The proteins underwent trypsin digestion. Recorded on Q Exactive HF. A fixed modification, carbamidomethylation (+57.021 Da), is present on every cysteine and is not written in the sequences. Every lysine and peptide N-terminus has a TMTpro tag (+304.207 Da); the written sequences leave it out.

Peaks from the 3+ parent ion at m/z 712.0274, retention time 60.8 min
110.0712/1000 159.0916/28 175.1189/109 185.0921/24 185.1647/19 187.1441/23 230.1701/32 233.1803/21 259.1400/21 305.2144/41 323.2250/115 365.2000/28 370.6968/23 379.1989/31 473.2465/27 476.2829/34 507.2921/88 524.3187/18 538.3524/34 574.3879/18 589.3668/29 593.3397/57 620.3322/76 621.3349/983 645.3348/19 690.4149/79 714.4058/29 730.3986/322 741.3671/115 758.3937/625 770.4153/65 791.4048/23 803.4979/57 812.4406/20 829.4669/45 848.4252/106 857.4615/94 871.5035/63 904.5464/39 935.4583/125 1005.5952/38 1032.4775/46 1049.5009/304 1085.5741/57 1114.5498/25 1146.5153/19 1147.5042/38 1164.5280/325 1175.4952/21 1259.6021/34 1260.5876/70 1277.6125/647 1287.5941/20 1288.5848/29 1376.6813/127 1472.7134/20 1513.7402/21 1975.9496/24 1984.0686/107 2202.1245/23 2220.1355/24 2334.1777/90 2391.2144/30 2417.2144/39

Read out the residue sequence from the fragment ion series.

Precursor neutral mass is 2133.060 Da (m/z 712.0274, charge state 3+).

y series | from C-terminus | start H2O + H+ (19.018):
y1 175.1189: +156.1011 = R
y ion 476.2829: +301.1640 = a gap of unknown composition
y ion 791.4048: +315.1219 = possibly E + W
y ion 848.4252: +57.0204 = G
y ion 935.4583: +87.0331 = S
y ion 1049.5009: +114.0426 = N
y ion 1164.5280: +115.0271 = D
y ion 1277.6125: +113.0845 = L/I
y ion 1376.6813: +99.0688 = V
y ion 1513.7402: +137.0589 = H
From the final y ion to the whole peptide (MH+): 620.33 = possibly C(+57.02) + R, after taking off the terminal +304.21

b-ion ladder, read starting at the N-terminus, from a single proton (1.007):
b2 507.2921: +506.2848 = possibly A + M, or D + S, or T + T, after taking off the terminal +304.21
b3 621.3349: +114.0428 = N
b4 758.3937: +137.0588 = H
b5 857.4615: +99.0678 = V
b7 1085.5741: +228.1126 = possibly D + L/I, or E + V, or M + P
b ion 1472.7134: +387.1393 = a gap of unknown composition

Across the two ladders, b 1472.7134 to the complement of y 791.4048: 129.04 = E
Across the two ladders, b 1472.7134 to the complement of y 476.2829: 186.08 = W

Together the steps give [506.2848 Da]NHVLDNSGEW[301.1640 Da]R, with each open stretch written as its mass. I and L are not distinguished.

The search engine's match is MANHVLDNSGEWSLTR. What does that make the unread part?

[TMTpro]-MA accounts for the 506.2848 gap (calc. 506.285).
SLT accounts for the 301.1640 gap (calc. 301.164).
The whole peptide comes to 2133.060 Da, against 2133.060 measured.

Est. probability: 0.99
Annotated peaks: [(110.0712, "H immonium"), (159.0916, "W immonium"), (175.1189, "y1"), (259.1400, "y2-NH3"), (305.2144, "cleaved tag"), (370.6968, "b4-H2O++"), (476.2829, "y4"), (507.2921, "b2"), (593.3397, "a3"), (621.3349, "b3"), (645.3348, "y5-NH3"), (730.3986, "a4"), (741.3671, "b4-NH3"), (758.3937, "b4"), (791.4048, "y6"), (829.4669, "a5"), (848.4252, "y7"), (857.4615, "b5"), (935.4583, "y8"), (1032.4775, "y9-NH3"), (1049.5009, "y9"), (1085.5741, "b7"), (1146.5153, "y10-H2O"), (1147.5042, "y10-NH3"), (1164.5280, "y10"), (1259.6021, "y11-H2O"), (1260.5876, "y11-NH3"), (1277.6125, "y11"), (1376.6813, "y12"), (1472.7134, "b11"), (1513.7402, "y13")]